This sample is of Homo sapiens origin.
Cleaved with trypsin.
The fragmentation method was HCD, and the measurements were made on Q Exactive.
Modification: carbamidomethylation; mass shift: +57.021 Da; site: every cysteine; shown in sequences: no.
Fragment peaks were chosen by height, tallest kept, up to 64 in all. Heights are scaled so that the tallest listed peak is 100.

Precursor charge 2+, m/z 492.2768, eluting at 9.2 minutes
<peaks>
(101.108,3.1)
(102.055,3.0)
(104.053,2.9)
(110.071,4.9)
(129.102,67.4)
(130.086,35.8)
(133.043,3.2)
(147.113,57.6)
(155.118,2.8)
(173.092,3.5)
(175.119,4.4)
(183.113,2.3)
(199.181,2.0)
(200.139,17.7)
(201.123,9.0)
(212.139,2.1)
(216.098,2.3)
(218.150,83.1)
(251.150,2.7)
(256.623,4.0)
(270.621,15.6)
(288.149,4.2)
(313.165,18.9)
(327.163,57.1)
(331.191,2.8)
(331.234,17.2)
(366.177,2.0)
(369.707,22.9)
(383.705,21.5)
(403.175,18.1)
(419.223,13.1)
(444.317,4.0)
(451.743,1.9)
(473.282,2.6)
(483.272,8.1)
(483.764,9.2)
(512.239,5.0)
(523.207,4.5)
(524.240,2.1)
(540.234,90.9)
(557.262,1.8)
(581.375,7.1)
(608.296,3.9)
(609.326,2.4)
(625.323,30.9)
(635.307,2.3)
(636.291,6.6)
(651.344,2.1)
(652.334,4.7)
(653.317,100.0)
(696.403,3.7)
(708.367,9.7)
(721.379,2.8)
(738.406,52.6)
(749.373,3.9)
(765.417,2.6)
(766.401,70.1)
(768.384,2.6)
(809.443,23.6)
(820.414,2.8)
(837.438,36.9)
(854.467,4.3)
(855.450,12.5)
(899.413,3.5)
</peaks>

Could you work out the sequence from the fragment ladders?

At charge 2+, a precursor m/z of 492.2768 gives a neutral mass of 982.539 Da.

Starting from water plus a proton (19.018), the y series reads from the C-terminus:
y1 147.113: +128.095 = K
y2 218.150: +71.037 = A
y3 331.234: +113.084 = L/I
y4 444.317: +113.083 = L/I
y5 581.375: +137.058 = H
y6 696.403: +115.028 = D
Mass difference, last y ion to MH+: 287.14 = possibly M + R, or T + W

b ions read from the N-terminal end; the starting point is a proton (1.007):
b2 288.149: +287.142 = possibly M + R, or T + W
b3 403.175: +115.026 = D
b4 540.234: +137.059 = H
b5 653.317: +113.083 = L/I
b6 766.401: +113.084 = L/I
b7 837.438: +71.037 = A
Mass difference, last b ion to MH+ minus H2O: 128.10 = K

From these steps alone: <gap 287.142>DHLLAK. L stands for leucine or isoleucine, which have the same mass.

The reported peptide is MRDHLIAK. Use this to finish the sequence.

The gap of 287.142 is MR, calculated 287.142.
The peptide's calculated mass is 982.538 Da.

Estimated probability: 99%
Ions assigned:
- 101.108: immonium K
- 104.053: immonium M
- 110.071: immonium H
- 129.102: y1-H2O
- 130.086: y1-NH3
- 147.113: y1
- 200.139: y2-H2O
- 201.123: y2-NH3
- 218.150: y2
- 251.150: internal HL
- 270.621: b4^2+
- 288.149: b2
- 327.163: b5^2+
- 331.234: y3
- 366.177: internal DHL
- 383.705: b6^2+
- 403.175: b3
- 419.223: b7^2+
- 444.317: y4
- 483.272: p-H2O^2+
- 483.764: p-NH3^2+
- 512.239: a4
- 523.207: b4-NH3
- 540.234: b4
- 581.375: y5
- 625.323: a5
- 635.307: b5-H2O
- 636.291: b5-NH3
- 653.317: b5
- 696.403: y6
- 738.406: a6
- 749.373: b6-NH3
- 766.401: b6
- 809.443: a7
- 820.414: b7-NH3
- 837.438: b7